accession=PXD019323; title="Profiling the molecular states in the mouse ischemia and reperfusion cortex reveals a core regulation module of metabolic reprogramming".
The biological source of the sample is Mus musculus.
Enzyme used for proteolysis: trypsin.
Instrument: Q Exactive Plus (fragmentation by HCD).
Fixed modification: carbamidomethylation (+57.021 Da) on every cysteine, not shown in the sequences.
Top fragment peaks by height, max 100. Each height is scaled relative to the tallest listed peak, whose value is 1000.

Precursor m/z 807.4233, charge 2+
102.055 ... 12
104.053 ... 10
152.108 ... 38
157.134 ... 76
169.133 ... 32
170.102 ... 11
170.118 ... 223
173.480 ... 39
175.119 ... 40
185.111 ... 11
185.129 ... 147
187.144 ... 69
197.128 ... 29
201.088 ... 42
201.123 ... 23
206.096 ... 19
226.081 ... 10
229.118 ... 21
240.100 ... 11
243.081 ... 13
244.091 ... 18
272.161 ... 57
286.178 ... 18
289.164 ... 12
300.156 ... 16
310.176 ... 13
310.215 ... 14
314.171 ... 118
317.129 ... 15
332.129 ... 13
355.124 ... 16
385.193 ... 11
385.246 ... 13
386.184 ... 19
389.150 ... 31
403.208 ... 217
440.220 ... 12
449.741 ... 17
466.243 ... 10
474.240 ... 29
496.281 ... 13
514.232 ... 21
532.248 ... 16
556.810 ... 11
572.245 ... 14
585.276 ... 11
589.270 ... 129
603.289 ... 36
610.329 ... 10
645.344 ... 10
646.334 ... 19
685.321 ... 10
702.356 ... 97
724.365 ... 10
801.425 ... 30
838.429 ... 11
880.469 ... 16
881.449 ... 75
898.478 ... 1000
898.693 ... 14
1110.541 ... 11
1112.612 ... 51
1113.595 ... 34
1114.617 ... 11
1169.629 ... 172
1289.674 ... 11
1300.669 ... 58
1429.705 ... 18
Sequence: IAEMGK[hydroxyisobutyryl]PVLGENNR (fairly high, 90%)
Mods: hydroxyisobutyrylation on K6
Monoisotopic mass: 1612.8243 Da
Matched intensity: 78%
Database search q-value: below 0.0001
Residues the ladder does not order: I1-A2
Assignments: 102.055 = E immonium, 104.053 = M immonium, 157.134 = a2, 169.133 = PV-CO internal, 175.119 = y1, 185.129 = b2, 197.128 = PV internal, 201.088 = AE internal, 226.081 = EN-H2O internal, 244.091 = EN internal, 272.161 = GK[hydroxyisobutyryl] internal, 286.178 = a3, 289.164 = y2, 300.156 = LGE internal, 310.215 = PVL internal, 314.171 = b3, 332.129 = AEM internal, 385.193 = y3-H2O, 386.184 = y3-NH3, 389.150 = AEMG internal, 403.208 = y3, 449.741 = y8^2, 496.281 = PVLGE internal, 514.232 = y4-H2O, 532.248 = y4, 556.810 = y9^2, 572.245 = y5-NH3, 589.270 = y5, 685.321 = y6-NH3, 702.356 = y6, 801.425 = y7, 880.469 = y8-H2O, 881.449 = y8-NH3, 898.478 = y8, 1112.612 = y9, 1169.629 = y10, 1300.669 = y11, 1429.705 = y12